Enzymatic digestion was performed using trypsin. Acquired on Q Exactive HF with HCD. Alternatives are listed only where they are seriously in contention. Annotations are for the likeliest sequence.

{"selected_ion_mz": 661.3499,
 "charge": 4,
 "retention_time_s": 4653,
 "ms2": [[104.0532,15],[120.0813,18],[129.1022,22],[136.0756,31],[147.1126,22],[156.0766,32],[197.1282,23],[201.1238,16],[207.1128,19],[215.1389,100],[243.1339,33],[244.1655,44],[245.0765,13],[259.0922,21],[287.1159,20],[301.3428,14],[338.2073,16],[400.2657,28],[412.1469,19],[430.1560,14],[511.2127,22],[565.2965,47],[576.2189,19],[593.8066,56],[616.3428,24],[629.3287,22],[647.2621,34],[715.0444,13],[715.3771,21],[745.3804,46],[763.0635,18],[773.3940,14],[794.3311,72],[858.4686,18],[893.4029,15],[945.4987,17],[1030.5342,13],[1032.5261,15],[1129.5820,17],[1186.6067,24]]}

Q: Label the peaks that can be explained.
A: 129.1022 is y1-18 | 136.0756 is imm Y | 147.1126 is y1 | 201.1238 is SI internal | 215.1389 is a2 | 243.1339 is b2 | 338.2073 is b3-18 | 400.2657 is y3 | 565.2965 is y10(2+) | 593.8066 is y11(2+) | 616.3428 is y5 | 629.3287 is y12(2+) | 715.0444 is y19(3+) | 715.3771 is y19(3+) 13C | 745.3804 is y6 | 763.0635 is y21(3+) | 773.3940 is PQRLYD internal | 858.4686 is y7 | 945.4987 is y8 | 1032.5261 is y9 | 1129.5820 is y10 | 1186.6067 is y11

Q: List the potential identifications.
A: EILGSPQRLYDLAGPSSIESEPRK, 0.99

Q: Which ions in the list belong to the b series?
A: b2.

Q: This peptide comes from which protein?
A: Brefeldin A-inhibited guanine nucleotide-exchange protein 3 (Arfgef3, Q3UGY8), residues 368 to 391.

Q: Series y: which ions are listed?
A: y1, y3, y5, y6, y7, y8, y9, y10, y11, y12, y19 and y21.

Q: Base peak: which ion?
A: The signal at m/z 215.1389 is annotated a2: the first 2 residues (EI), charge 1+, minus CO.